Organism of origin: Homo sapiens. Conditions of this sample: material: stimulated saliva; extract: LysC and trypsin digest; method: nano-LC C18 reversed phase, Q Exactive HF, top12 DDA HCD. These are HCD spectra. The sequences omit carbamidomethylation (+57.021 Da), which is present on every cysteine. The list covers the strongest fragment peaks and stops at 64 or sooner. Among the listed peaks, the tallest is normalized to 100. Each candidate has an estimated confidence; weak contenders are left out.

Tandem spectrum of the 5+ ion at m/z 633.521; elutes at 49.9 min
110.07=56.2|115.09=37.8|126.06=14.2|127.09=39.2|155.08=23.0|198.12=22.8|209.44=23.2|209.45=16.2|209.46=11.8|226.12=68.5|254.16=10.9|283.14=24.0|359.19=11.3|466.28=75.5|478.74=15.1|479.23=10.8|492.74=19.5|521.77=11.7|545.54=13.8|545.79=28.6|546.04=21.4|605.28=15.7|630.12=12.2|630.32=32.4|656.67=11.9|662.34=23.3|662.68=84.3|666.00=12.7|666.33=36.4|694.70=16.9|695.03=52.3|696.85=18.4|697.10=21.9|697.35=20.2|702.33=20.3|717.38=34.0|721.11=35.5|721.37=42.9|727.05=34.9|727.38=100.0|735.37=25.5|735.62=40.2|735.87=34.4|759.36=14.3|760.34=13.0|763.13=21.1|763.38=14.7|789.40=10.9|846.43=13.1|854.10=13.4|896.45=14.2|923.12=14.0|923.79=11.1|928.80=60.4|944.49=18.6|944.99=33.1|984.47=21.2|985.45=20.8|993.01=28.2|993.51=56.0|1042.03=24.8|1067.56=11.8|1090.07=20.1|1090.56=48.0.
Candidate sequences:
1) PQGPPQQGGHPPPPQGRPQGPPQQ(deam)GGHPRPP	0.60
2) PQGPPQQGGHPPPPQGRPQGPPQ(deam)QGGHPRPP	0.10
3) PQGPPQQGGHPPPPQ(deam)GRPQGPPQQGGHPRPP	0.10
4) PQGPPQQGGHPPPPQGRPQ(deam)GPPQQGGHPRPP	0.10
Protein: Salivary acidic proline-rich phosphoprotein 1/2 (PRH1, P02810)
Protein positions: 91-121
Species: Homo sapiens
Measured neutral mass: 3162.569 Da
Fragment matches under the best match: 110.07 -> imm(H), 127.09 -> GP-CO internal, 155.08 -> GP internal, 198.12 -> a2, 226.12 -> b2, 254.16 -> RP internal, 283.14 -> b3, 359.19 -> y7++, 466.28 -> y4, 479.23 -> y9-NH3++, 492.74 -> b10++, 605.28 -> PQQGGH internal, 630.12 -> precursor-NH3^5, 630.32 -> y18+++, 662.68 -> y19+++, 666.00 -> b20+++, 695.03 -> y20+++, 717.38 -> y7, 727.38 -> y21+++, 846.43 -> y8, 896.45 -> y17++, 928.80 -> y27+++, 944.99 -> y18++, 984.47 -> b10, 993.51 -> y19++, 1042.03 -> y20++, 1090.56 -> y21++